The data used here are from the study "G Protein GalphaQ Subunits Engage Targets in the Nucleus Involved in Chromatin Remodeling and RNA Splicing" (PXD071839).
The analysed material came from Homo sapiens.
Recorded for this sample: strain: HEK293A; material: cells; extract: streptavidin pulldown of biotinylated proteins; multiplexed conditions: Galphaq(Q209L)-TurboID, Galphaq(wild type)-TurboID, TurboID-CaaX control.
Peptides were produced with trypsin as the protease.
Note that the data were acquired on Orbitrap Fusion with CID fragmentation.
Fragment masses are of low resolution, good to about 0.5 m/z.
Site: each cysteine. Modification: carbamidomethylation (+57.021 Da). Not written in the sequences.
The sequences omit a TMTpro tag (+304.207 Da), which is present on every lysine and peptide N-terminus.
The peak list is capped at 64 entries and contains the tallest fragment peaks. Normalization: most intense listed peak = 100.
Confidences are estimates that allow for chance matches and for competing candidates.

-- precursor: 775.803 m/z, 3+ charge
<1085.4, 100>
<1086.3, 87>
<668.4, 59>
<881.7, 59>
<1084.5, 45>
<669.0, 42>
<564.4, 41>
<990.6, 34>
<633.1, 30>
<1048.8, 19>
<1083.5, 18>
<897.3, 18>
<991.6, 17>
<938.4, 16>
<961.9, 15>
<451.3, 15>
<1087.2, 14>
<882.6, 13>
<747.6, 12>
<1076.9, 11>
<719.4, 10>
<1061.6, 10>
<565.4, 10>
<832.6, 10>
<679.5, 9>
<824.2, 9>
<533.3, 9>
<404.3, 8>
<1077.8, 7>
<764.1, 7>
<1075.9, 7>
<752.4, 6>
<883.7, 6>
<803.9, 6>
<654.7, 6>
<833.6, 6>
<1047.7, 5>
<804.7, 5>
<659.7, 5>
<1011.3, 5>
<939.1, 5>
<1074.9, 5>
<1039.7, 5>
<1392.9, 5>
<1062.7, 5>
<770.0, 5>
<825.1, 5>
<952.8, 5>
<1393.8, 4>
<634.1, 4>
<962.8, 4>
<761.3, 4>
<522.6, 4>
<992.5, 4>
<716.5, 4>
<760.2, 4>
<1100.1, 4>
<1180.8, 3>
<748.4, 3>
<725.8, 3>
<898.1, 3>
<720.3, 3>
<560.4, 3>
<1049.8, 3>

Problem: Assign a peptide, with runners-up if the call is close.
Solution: VEGEIKAPDVDIK
Posterior probability: 0.99

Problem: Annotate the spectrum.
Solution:
404.3 → b_1
451.3 → y_1
533.3 → b_2
564.4 → y_2
565.4 → y_2 iso1
633.1 → b_6 2+
668.4 → b_7 2+
679.5 → y_3
719.4 → b_4
720.3 → b_4 iso1
747.6 → y_8 2+
824.2 → b_10 2+
832.6 → b_5
833.6 → b_5 iso1
881.7 → b_11 2+
897.3 → y_11 2+
938.4 → b_12 2+
961.9 → y_12 2+
990.6 → y_6
991.6 → y_6 iso1
1061.6 → y_7
1062.7 → y_7 iso1

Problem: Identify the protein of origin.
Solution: Neuroblast differentiation-associated protein AHNAK (AHNAK, Q09666), residues 1476 to 1488.

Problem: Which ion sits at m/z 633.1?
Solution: The signal at m/z 633.1 corresponds to b_6 2+, namely the first 6 residues (VEGEIK), charge 2+.

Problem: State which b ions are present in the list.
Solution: b1, b2, b4, b5, b6, b7, b10, b11 and b12.

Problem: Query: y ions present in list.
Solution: y1, y2, y3, y6, y7, y8, y11 and y12.